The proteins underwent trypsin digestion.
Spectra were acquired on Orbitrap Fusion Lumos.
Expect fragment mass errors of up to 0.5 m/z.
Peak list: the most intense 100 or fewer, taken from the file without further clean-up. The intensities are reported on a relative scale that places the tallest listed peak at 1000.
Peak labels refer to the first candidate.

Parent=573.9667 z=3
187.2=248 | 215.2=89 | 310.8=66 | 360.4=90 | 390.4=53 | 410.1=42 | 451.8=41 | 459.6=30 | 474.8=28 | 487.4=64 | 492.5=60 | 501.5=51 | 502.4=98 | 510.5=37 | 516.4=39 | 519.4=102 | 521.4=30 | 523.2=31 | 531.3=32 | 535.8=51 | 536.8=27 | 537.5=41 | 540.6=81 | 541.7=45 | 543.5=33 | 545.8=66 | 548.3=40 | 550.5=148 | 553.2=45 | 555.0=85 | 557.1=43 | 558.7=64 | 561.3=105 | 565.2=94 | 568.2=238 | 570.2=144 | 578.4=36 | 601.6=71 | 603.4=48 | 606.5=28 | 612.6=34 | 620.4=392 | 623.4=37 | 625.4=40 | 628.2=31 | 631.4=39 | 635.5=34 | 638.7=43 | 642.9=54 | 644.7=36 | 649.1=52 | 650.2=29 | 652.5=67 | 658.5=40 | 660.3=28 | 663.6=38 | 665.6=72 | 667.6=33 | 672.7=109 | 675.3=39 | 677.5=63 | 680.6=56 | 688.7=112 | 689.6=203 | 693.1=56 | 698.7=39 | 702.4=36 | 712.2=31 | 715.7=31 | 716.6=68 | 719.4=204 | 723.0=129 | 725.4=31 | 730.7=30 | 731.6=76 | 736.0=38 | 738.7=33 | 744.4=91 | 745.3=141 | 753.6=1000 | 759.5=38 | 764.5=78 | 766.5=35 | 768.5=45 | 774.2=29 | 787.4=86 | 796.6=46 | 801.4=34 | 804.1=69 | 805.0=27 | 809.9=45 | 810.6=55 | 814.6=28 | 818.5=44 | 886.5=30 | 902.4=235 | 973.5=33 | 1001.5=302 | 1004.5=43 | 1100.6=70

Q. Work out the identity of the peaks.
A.
  187.2 a2
  215.2 b2
  360.4 y6 2+
  390.4 y3
  451.8 b8 2+
  502.4 y4-NH3
  519.4 y4
  540.6 y14 3+
  568.2 prec-H2O 3+
  620.4 y5
  688.7 y12 2+
  702.4 y6-NH3
  719.4 y6
  744.4 y13-H2O 2+
  753.6 y13 2+
  787.4 b14 2+
  818.5 y7
  902.4 b8
  1001.5 b9
  1004.5 y9
  1100.6 b10

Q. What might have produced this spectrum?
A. {"TIETRDGEVVTESRK": "99%"}

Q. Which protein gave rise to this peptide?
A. Peripherin isoform X2 (PRPH, A0A6J0SYJ0), residues 450 to 464.

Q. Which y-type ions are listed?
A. y3, y4, y5, y6, y7, y9, y12, y13 and y14.

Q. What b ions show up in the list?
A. b2, b8, b9, b10 and b14.